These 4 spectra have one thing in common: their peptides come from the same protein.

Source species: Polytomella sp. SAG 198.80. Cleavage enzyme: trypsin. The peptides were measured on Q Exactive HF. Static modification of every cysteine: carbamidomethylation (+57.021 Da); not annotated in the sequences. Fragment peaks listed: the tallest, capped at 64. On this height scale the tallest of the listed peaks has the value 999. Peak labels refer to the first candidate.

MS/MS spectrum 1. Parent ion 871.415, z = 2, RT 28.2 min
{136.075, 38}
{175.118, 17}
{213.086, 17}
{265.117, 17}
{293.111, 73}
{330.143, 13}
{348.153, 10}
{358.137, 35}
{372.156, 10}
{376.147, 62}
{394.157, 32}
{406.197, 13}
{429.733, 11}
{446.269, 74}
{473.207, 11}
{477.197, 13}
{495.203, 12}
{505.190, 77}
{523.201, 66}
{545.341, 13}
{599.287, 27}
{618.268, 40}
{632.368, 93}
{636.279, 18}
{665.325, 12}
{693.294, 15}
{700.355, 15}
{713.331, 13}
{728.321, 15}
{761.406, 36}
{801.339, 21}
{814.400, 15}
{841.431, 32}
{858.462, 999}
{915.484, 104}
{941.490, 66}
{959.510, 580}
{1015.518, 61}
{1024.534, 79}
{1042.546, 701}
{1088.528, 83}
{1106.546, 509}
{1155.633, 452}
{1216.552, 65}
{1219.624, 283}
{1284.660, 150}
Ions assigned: 136.075 (imm(Y)), 175.118 (y1), 213.086 (b2-H2O), 265.117 (internal TY), 293.111 (internal YE), 376.147 (b3-H2O), 394.157 (b3), 406.197 (internal YEI), 429.733 (y8(2+)), 446.269 (y4), 495.203 (a4), 505.190 (b4-H2O), 523.201 (b4), 545.341 (y5), 618.268 (b5-H2O), 632.368 (y6), 636.279 (b5), 761.406 (y7), 841.431 (y8-NH3), 858.462 (y8), 941.490 (y9-H2O), 959.510 (y9), 1042.546 (y10-CH4SO), 1088.528 (y10-H2O), 1106.546 (y10), 1155.633 (y11-CH4SO), 1219.624 (y11)
Suggested sequence: ETYEIM(+15.99)TPESVGLTR 0.99

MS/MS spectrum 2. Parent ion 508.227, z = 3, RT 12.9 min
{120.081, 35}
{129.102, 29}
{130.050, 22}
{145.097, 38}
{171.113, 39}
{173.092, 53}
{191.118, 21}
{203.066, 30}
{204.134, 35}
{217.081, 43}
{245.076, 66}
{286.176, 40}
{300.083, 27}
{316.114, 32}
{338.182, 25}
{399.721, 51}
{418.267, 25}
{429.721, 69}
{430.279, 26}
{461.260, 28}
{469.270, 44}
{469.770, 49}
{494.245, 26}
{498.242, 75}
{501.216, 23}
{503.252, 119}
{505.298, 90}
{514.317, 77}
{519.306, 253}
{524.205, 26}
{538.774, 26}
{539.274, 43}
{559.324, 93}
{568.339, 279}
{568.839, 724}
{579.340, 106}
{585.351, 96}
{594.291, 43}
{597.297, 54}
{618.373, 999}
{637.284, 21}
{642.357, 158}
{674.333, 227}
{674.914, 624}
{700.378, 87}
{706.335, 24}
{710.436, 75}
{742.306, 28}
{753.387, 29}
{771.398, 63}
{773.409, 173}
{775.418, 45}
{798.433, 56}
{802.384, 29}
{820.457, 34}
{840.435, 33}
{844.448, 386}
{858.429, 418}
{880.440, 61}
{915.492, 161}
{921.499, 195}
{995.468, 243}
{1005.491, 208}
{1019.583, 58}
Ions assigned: 120.081 (imm(F)), 129.102 (y1-H2O), 203.066 (b2), 204.134 (y2), 300.083 (b3-H2O), 418.267 (y4), 429.721 (y8(2+)), 494.245 (y9-H2O(2+)), 503.252 (y9(2+)), 505.298 (y5), 538.774 (y10(2+)), 594.291 (y11-H2O(2+)), 642.357 (y6), 753.387 (y7-H2O), 771.398 (y7), 858.429 (y8), 1005.491 (y9)
Suggested sequence: DSDEAFSEHSTLGK 0.99

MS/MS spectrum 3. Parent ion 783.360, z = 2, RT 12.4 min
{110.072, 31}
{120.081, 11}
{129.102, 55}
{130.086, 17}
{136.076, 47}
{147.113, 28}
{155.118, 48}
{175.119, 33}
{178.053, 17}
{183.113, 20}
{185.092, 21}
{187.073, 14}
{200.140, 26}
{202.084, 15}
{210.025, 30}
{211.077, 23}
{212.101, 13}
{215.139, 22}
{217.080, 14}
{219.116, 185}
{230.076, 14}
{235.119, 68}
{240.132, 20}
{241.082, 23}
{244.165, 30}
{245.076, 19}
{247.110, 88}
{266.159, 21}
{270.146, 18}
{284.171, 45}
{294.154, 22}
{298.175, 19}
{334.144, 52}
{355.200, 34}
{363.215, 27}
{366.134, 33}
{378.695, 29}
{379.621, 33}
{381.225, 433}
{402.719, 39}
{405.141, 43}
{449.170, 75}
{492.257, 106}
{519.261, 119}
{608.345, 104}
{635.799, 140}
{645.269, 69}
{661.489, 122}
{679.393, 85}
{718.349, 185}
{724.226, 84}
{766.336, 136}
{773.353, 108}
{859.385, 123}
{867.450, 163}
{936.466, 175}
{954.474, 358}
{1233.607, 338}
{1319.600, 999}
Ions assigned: 110.072 (imm(H)), 129.102 (y1-H2O), 130.086 (y1-NH3), 136.076 (imm(Y)), 147.113 (y1), 183.113 (b2-CH4SO), 219.116 (a2), 235.119 (internal PH), 247.110 (b2), 266.159 (y2-H2O), 270.146 (b3-CH4SO), 284.171 (y2), 334.144 (b3), 363.215 (y3-H2O), 381.225 (y3), 449.170 (b4), 492.257 (y4-NH3), 608.345 (y5), 679.393 (y6), 867.450 (y8), 936.466 (y9-H2O), 954.474 (y9), 1319.600 (y12)
Suggested sequence: M(+15.99)VSDYSGMAVQPHK 0.99

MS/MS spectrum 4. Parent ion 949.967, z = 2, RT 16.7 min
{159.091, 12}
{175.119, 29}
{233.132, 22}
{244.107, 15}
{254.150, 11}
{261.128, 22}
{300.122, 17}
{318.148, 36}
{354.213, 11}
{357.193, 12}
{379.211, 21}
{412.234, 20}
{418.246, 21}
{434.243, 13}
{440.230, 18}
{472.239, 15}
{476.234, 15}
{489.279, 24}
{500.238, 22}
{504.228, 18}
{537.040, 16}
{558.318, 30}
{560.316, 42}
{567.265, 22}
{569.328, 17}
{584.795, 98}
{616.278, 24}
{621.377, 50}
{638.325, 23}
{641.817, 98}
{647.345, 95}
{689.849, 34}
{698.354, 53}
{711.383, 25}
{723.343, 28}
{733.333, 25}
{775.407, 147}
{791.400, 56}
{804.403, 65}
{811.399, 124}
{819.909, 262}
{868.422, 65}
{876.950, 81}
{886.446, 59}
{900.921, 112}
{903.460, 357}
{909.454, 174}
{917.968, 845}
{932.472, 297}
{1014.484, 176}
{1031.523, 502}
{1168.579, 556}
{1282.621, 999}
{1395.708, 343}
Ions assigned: 159.091 (imm(W)), 175.119 (y1), 233.132 (a2), 244.107 (internal GW), 254.150 (b3-CH4SO), 261.128 (b2), 318.148 (b3), 357.193 (internal IGW), 418.246 (y4), 440.230 (b4-CH4SO), 476.234 (a4), 489.279 (y5), 504.228 (b4), 560.316 (y6), 584.795 (y11(2+)), 641.817 (y12(2+)), 647.345 (y7), 689.849 (y13-NH3(2+)), 698.354 (y13(2+)), 775.407 (y8), 791.400 (y14(2+)), 811.399 (y15-NH3(2+)), 819.909 (y15(2+)), 868.422 (b7), 886.446 (y9-NH3), 903.460 (y9), 917.968 (p-CH4SO(2+)), 932.472 (b8-CH4SO), 1031.523 (y10), 1168.579 (y11), 1282.621 (y12), 1395.708 (y13)
Suggested sequence: M(+15.99)IGWLNHQQQSAATAAR 0.99

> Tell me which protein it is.
2-isopropylmalate synthase (PPAR00522_LOCUS18002, A0A7S0VD69, Polytomella parva).

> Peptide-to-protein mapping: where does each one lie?
MVSDYSGMAVQPHK (336-349), ETYEIMTPESVGLTR (373-387), DSDEAFSEHSTLGK (542-555), MIGWLNHQQQSAATAAR (584-600).

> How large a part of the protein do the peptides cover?
In residues: 60 of 606, or 10%.